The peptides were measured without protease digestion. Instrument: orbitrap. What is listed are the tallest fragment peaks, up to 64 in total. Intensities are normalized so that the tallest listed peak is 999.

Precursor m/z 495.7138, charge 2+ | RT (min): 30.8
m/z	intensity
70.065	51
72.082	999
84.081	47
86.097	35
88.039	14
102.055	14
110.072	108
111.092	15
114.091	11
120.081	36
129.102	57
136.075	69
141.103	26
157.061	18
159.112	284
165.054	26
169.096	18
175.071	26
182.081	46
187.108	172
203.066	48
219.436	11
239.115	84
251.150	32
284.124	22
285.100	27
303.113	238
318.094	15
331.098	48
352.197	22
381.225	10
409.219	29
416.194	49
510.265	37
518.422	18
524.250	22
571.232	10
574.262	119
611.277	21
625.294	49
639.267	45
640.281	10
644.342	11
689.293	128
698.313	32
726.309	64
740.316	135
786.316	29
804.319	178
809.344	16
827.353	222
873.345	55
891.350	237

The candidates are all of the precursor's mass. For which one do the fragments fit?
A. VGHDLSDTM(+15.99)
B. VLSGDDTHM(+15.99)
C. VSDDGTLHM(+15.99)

C, i.e. VSDDGTLHM(+15.99).

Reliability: near certain
What each peak is:
  72.082 immonium V
  86.097 immonium L/I
  88.039 immonium D
  102.055 y1-CH4SO
  110.072 immonium H
  159.112 a2
  169.096 b2-H2O
  175.071 int. SD-CO
  187.108 b2
  203.066 int. SD
  239.115 y2-CH4SO
  251.150 int. LH
  284.124 b3-H2O
  285.100 y2-H2O
  303.113 y2
  318.094 int. SDD
  352.197 y3-CH4SO
  409.219 int. GTLH
  416.194 y3
  510.265 y5-CH4SO
  574.262 y5
  625.294 y6-CH4SO
  689.293 y6
  740.316 y7-CH4SO
  786.316 y7-H2O
  804.319 y7
  827.353 y8-CH4SO
  873.345 y8-H2O
  891.350 y8